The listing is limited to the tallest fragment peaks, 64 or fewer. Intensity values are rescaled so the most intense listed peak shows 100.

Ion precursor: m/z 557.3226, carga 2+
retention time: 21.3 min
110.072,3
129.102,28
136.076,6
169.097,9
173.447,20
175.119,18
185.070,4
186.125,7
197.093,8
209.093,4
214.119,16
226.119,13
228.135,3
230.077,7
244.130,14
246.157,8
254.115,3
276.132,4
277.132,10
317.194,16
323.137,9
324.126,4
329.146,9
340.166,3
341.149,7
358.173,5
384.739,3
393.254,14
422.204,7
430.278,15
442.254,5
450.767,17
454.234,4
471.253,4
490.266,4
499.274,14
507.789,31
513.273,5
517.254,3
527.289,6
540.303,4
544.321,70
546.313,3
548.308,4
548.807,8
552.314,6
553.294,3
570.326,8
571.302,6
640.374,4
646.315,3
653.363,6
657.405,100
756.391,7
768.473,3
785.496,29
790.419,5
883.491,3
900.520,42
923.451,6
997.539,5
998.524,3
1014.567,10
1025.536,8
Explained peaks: y1 +R 175.119, y2 +A 246.157, y3 +A 317.194, y4 +L 430.278, y5 +N 544.321, y6 +L 657.405, y7 +K 785.496, y7^2 393.254, y8 +D 900.520, y8^2 450.767, y9 +N 1014.567, y9^2 507.789, b2 +VN 214.119, b3 +D 329.146, b5 +KL 570.326, y6-NH3 640.374, y7-NH3 768.473, y7-NH3^2 384.739, y8-NH3^2 442.254, y9-NH3 997.539, y9-NH3^2 499.274, b2-NH3 197.093, b5-H2O 552.314, b5-NH3 553.294, a2 186.125, prec-NH3^2 548.807, int(LN) 228.135, int(ND) 230.077, int(DK) 244.130, int(NDK) 358.173
ID: VNDKLNLAAR
Certainty: 0.99
Molecular formula: C47H84N16O15
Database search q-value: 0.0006
Protein: Outer membrane protein transport protein, Ompp1/FadL/TodX family (HMPREF0397_0080, D5RA45)
Protein's organism: Fusobacterium nucleatum
Observed mass: 1112.631 Da
Order not fixed by the main ion series: none

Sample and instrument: The sample analysed here came from Fusobacterium nucleatum subsp. nucleatum ATCC 23726. Sample details: strain: ATCC 23726. Proteins were proteolysed with trypsin. Run on Orbitrap Fusion, fragmented with HCD.